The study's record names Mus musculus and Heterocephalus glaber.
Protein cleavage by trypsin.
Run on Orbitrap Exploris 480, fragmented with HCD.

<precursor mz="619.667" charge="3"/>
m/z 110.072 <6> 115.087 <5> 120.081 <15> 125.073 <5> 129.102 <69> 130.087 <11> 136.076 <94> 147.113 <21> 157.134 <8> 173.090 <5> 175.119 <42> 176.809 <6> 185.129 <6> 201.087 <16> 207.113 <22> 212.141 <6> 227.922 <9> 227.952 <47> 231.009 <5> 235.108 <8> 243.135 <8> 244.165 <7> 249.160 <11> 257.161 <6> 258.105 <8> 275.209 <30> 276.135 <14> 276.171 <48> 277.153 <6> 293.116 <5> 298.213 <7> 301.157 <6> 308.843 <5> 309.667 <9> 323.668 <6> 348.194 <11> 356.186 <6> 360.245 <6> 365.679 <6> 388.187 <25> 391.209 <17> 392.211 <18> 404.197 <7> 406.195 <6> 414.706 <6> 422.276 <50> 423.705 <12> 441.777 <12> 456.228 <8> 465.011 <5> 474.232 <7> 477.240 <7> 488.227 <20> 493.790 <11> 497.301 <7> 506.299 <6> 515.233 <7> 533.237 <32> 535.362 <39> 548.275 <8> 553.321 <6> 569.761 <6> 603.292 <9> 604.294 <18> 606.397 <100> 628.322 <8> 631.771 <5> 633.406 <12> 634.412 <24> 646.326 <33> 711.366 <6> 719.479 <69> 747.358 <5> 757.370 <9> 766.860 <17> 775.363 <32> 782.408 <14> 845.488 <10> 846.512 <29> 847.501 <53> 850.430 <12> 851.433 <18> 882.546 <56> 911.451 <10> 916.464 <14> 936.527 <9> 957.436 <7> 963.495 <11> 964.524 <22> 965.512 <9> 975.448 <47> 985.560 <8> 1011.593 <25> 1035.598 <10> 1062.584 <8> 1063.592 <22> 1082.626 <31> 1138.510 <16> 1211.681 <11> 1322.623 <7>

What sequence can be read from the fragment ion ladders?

The precursor sits at m/z 619.667 with charge 3+, so the neutral mass is 1855.979 Da.

y series, read from the C-terminus, starting from water plus a proton (19.018):
y1 147.113: +128.095 = K
y2 275.209: +128.096 = K
y3 422.276: +147.067 = F
y4 535.362: +113.086 = L/I
y5 606.397: +71.035 = A
y6 719.479: +113.082 = L/I
y7 882.546: +163.067 = Y
y8 1011.593: +129.047 = E
y9 1082.626: +71.033 = A
y10 1211.681: +129.055 = E
Interval from the last y ion to the full peptide (MH+): 645.31 = a stretch of undetermined residues

In the b series, reading runs from the N-terminus and begins at a proton (1.007):
b2 276.135: +275.128 = a gap, perhaps F + Q, or K + M(+15.99)
b3 404.197: +128.062 = Q
b4 533.237: +129.040 = E
b5 646.326: +113.089 = L/I
b6 775.363: +129.037 = E
b8 975.448: +200.085 = a gap, perhaps A + E
b9 1138.510: +163.062 = Y
b11 1322.623: +184.113 = a gap, perhaps A + L/I

Reading, N- to C-terminus: [275.128 Da]QELEAEYLALFKK (unresolved stretches are given as masses). L = Leu or Ile.

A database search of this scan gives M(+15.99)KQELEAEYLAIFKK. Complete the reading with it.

275.128 = M(+15.99)K (calculated 275.130)
The whole peptide comes to 1855.975 Da, against 1855.979 measured.

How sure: 99%
Explained peaks: F immonium = 120.081, y1-H2O = 129.102, y1-NH3 = 130.087, Y immonium = 136.076, y1 = 147.113, internal LA-CO = 157.134, internal EA-CO = 173.090, internal LA = 185.129, internal EA = 201.087, b2-CH4SO = 212.141, internal EL = 243.135, internal YL-CO = 249.160, internal KQ = 257.161, y2 = 275.209, b2 = 276.135, internal FK = 276.171, internal YL = 277.153, internal EY = 293.116, internal LAI = 298.213, b5++ = 323.668, internal YLA = 348.194, y6++ = 360.245, b6++ = 388.187, b3 = 404.197, internal EYL = 406.195, y3 = 422.276, b7++ = 423.705, y7++ = 441.777, b8++ = 488.227, y8++ = 506.299, b4-H2O = 515.233, b4 = 533.237, y4 = 535.362, b9++ = 569.761, y5 = 606.397, b5 = 646.326, b6-CH4SO = 711.366, y6 = 719.479, b6 = 775.363, b7-CH4SO = 782.408, y7 = 882.546, b8-CH4SO = 911.451, b8-H2O = 957.436, b8 = 975.448, y8 = 1011.593, y9 = 1082.626, b9 = 1138.510, y10 = 1211.681, b11 = 1322.623
Likely also present: SFRPDFVLVR, 2+, precursor 618.35. Ions: y1 = 175.119, b2 = 235.108, b3 = 391.209, b5 = 603.292, y5 = 633.406, y7 = 845.488